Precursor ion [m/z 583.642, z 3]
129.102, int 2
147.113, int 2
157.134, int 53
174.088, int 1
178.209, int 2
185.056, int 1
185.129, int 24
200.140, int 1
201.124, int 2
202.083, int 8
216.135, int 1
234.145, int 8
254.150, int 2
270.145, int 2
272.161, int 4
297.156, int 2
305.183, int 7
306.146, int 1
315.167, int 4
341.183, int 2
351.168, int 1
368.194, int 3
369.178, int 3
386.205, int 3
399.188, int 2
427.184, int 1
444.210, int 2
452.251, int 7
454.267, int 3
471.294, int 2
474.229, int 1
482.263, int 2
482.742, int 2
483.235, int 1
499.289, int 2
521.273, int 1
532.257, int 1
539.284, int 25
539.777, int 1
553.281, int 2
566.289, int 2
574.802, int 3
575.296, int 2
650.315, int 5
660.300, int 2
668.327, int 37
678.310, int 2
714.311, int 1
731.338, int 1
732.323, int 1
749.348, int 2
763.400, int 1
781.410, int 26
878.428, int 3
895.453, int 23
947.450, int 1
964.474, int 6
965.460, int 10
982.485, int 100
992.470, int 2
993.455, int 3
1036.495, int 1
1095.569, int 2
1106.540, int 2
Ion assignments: no assignments
Assignment: not identified

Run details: The sample comes from Borreliella burgdorferi. Conditions of this sample: run type: fraction series; strain: B31-5A4; extract: total proteome, high pH reversed-phase fractionation; fraction: fraction 3.